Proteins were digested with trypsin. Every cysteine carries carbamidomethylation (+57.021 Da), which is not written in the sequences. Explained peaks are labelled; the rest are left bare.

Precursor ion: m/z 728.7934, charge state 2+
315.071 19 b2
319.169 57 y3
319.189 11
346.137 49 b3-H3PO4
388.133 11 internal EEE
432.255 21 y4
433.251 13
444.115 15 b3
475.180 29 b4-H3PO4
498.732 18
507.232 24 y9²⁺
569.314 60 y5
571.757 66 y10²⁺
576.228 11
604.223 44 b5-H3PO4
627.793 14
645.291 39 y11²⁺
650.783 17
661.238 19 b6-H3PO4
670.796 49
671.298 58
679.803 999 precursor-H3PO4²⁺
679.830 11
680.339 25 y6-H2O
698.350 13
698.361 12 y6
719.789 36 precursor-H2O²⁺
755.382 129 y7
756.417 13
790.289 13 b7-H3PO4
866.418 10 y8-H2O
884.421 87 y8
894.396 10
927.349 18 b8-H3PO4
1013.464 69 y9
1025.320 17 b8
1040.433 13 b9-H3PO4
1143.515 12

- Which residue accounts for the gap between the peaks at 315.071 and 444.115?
  With a residue mass of 129.043, glutamate (E) matches the gap of 129.044.

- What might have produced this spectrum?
  S(+79.97)FEEEGEHLGSR (prob. 99%)